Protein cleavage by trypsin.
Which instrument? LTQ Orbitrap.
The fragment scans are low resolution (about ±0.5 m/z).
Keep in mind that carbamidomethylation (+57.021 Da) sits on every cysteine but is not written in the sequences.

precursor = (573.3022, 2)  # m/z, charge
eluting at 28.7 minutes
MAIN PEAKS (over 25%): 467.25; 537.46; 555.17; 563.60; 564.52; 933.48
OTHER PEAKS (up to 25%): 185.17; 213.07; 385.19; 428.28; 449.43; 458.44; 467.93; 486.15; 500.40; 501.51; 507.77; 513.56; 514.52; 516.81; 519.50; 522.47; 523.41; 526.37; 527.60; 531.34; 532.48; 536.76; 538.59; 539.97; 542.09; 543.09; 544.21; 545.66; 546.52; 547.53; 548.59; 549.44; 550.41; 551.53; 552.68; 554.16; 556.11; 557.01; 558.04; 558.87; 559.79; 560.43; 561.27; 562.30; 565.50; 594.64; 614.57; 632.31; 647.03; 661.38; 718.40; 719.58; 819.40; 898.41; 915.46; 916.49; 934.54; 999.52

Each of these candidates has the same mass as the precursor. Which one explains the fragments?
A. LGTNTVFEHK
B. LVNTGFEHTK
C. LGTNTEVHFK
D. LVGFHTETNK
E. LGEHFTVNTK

Answer: B (LVNTGFEHTK). b and y ions with a match: 4 for A, 15 for B, 3 for C, 7 for D and 6 for E.

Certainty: 99%
Interpreted peaks: 564.52 parent-H2O^2+, 933.48 y8, 467.25 y8^2+ or b5-H2O, 458.44 y8-H2O^2+, 718.40 y6, 819.40 y7, 934.54 y8 iso1, 898.41 b8, 915.46 y8-H2O, 661.38 y5, 213.07 b2, 719.58 y6 iso1, 185.17 a2, 385.19 y3, 999.52 b9, 428.28 b4, 632.31 b6